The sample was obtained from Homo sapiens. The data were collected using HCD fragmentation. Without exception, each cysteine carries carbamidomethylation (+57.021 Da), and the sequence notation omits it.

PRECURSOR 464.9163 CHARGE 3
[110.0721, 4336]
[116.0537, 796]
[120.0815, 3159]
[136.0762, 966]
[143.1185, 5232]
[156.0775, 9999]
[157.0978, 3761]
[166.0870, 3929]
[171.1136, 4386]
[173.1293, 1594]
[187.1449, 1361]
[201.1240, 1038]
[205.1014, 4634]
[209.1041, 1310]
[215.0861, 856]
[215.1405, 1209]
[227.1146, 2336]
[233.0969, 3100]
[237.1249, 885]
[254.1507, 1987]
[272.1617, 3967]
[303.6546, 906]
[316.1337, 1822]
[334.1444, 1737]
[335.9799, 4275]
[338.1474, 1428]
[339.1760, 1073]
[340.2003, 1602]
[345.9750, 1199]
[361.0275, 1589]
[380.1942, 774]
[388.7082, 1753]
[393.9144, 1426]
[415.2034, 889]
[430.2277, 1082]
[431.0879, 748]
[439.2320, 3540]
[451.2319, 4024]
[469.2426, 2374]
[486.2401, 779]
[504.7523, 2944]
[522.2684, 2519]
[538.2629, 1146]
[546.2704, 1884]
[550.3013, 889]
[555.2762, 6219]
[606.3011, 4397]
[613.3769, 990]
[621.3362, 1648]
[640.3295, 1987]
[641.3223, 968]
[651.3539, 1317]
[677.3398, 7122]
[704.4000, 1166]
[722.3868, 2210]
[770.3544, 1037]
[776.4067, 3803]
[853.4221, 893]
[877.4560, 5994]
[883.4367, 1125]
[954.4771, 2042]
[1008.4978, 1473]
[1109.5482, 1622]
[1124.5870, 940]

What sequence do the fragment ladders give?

At charge 3+, a precursor m/z of 464.9163 gives a neutral mass of 1391.727 Da.

Starting from water plus a proton (19.018), the y series reads from the C-terminus:
y1 156.0775: +137.0597 = H
y2 227.1146: +71.0371 = A
y3 340.2003: +113.0857 = L/I
y4 469.2426: +129.0423 = E
y5 606.3011: +137.0585 = H
y6 677.3398: +71.0387 = A
y7 776.4067: +99.0669 = V
y8 877.4560: +101.0493 = T
y9 1008.4978: +131.0418 = M
y10 1109.5482: +101.0504 = T
Delta mass, final y ion to intact peptide (MH+): 283.19 = a gap, not read here

Putting the steps together: [gap 283.19]TMTVAHELAH. This is not a full sequence. Any L could be I.

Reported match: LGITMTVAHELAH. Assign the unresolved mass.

283.19: LGI, 283.190 by calculation
Its calculated mass is 1391.723 Da, and the precursor gives 1391.727.

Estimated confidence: near certain
Marked peaks: 156.0775 (y1); 677.3398 (y6); 555.2762 (y10²⁺); 877.4560 (y8); 143.1185 (a2); 205.1014 (internal TM-CO); 606.3011 (y5); 171.1136 (b2); 110.0721 (H immonium); 451.2319 (y4-H2O); 272.1617 (internal GIT); 776.4067 (y7); 439.2320 (y8²⁺); 233.0969 (internal TM); 504.7523 (y9²⁺); 469.2426 (y4); 227.1146 (y2); 254.1507 (internal GIT-H2O); 640.3295 (y12²⁺); 546.2704 (y10-H2O²⁺); 316.1337 (internal TMT-H2O); 388.7082 (y7²⁺); 334.1444 (internal TMT); 1109.5482 (y10); 340.2003 (y3); 173.1293 (internal TV-CO); 1008.4978 (y9); 338.1474 (internal AHE); 187.1449 (internal IT-CO); 209.1041 (y2-H2O); 215.1405 (internal IT); 430.2277 (y8-H2O²⁺); 339.1760 (y6²⁺); 201.1240 (internal TV); 303.6546 (y5²⁺); 215.0861 (internal TM-H2O); 380.1942 (internal HEL)